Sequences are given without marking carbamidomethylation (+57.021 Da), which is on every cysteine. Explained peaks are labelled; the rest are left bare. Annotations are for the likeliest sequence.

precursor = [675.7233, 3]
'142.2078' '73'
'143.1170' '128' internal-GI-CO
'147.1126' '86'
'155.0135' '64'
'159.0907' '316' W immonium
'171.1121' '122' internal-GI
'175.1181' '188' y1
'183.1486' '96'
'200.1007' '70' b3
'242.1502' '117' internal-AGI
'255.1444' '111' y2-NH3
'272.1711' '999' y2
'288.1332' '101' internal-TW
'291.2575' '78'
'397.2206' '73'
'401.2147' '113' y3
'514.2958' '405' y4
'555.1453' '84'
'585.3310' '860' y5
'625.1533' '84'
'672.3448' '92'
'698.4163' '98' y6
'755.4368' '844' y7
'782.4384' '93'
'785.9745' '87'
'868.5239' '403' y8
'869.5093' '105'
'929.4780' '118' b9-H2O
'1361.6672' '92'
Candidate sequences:
1. AAGITWLFSPLLGIALEPR (prob. 99%)
Modified residues: none | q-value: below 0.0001 | Protein: beta-glucosidase (PTTT1_LOCUS55197, A0A8J9X938) | Position in protein: 157-175 | Measured neutral mass: 2024.148 Da

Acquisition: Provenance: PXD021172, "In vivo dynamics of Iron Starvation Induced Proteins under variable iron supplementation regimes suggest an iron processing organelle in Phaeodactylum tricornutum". The sample is from Phaeodactylum tricornutum. The sample: material: cells. Protein digestion was performed with trypsin. Acquisition was done on Q Exactive Plus.